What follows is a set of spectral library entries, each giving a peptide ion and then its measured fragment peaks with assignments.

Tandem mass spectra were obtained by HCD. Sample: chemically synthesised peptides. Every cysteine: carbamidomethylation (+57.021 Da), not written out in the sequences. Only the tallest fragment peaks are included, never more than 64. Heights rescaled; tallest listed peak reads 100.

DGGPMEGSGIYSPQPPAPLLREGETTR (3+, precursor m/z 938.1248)
129.101: 5 | 136.075: 4 <imm Y> | 155.081: 3 <internal GP> | 175.118: 7 <y1> |
201.123: 3 | 226.118: 3 <internal PQ> | 229.099: 4 <internal PM> | 358.142: 10 <internal PME> |
364.161: 8 | 377.212: 4 <y3> | 382.172: 10 | 415.163: 5 <internal GPME> |
438.160: 5 | 458.167: 9 <b5> | 511.217: 5 | 559.215: 4 <a6> |
563.279: 4 <y5> | 569.203: 5 <b6-H2O> | 586.321: 5 <y10++> | 587.211: 9 <b6> |
588.222: 3 | 670.366: 6 <y12++> | 710.385: 8 <y13-NH3++> | 713.258: 3 <b8-H2O> |
718.896: 43 <y13++> | 731.263: 3 <b8> | 782.910: 4 | 831.453: 40 <y15++> |
856.106: 4 | 857.410: 3 | 858.425: 4 | 861.766: 5 <y24+++> |
862.103: 11 <y24+++ isotope> | 866.454: 6 <y16-NH3++> | 867.441: 4 | 874.423: 3 |
874.966: 38 <y16++> | 881.116: 4 | 883.365: 4 <b10-H2O> | 901.402: 3 |
906.434: 3 | 917.451: 4 | 920.454: 4 | 928.925: 3 |
929.446: 8 | 932.115: 3 <parent-H2O+++> | 932.444: 9 <parent-NH3+++> | 947.997: 3 <y17-NH3++> |
956.501: 64 <y17++> | 1013.041: 12 <y18++> | 1041.554: 43 <y19++> | 1053.495: 3 |
1085.069: 27 <y20++> | 1086.052: 15 | 1104.559: 6 <y21-H2O++> | 1113.583: 100 <y21++> |
1133.510: 3 | 1169.095: 5 <y22-H2O++> | 1169.594: 11 <y22-NH3++> | 1178.109: 32 <y22++> |
1243.630: 8 <y23++> | 1291.667: 3 | 1293.106: 3 | 1419.762: 3 <y13-NH3>
Estimated confidence: 0.99

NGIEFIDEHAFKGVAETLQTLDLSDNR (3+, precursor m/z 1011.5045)
120.080: 17 <imm F> | 129.101: 24 | 144.075: 18 <a2> | 159.090: 21 |
172.071: 75 <b2> | 175.117: 18 <y1> | 183.148: 17 | 266.147: 15 |
268.128: 20 <b3-NH3> | 285.155: 99 <b3> | 289.162: 82 <y2> | 380.229: 45 |
414.196: 41 <b4> | 491.220: 38 <y4> | 561.261: 18 <b5> | 564.310: 17 |
604.304: 69 <y5> | 719.330: 56 <y6> | 760.893: 17 | 779.390: 19 <b14++> |
796.409: 18 | 832.417: 65 <y7> | 879.432: 15 <b16++> | 880.442: 16 |
902.118: 18 | 930.453: 22 | 933.465: 100 <y8> | 972.497: 15 |
979.500: 24 | 987.483: 15 | 989.501: 33 <y18++> | 994.496: 15 |
997.513: 16 | 999.829: 17 | 1000.499: 15 | 1002.504: 22 |
1003.023: 20 | 1003.504: 23 | 1005.505: 29 <parent-H2O+++> | 1044.484: 18 <y9-NH3> |
1050.518: 20 <b19++> | 1058.048: 19 <y19++> | 1058.542: 27 <y19++ isotope> | 1061.519: 80 <y9> |
1122.554: 19 <y20++> | 1126.551: 43 | 1174.601: 59 <y10> | 1180.081: 32 <y21++> |
1215.614: 21 | 1236.617: 20 <y22++> | 1237.126: 38 <y22++ isotope> | 1273.592: 22 <b11> |
1275.647: 45 <y11> | 1301.647: 14 <y23-NH3++> | 1310.163: 34 <y23++> | 1311.149: 24 |
1365.649: 16 <y24-H2O++> | 1374.706: 32 | 1375.173: 68 | 1402.674: 15 |
1404.702: 19 <y12> | 1405.710: 20 <y12 isotope> | 1475.722: 28 <y13> | 1631.822: 16 <y15>
Estimated confidence: 0.99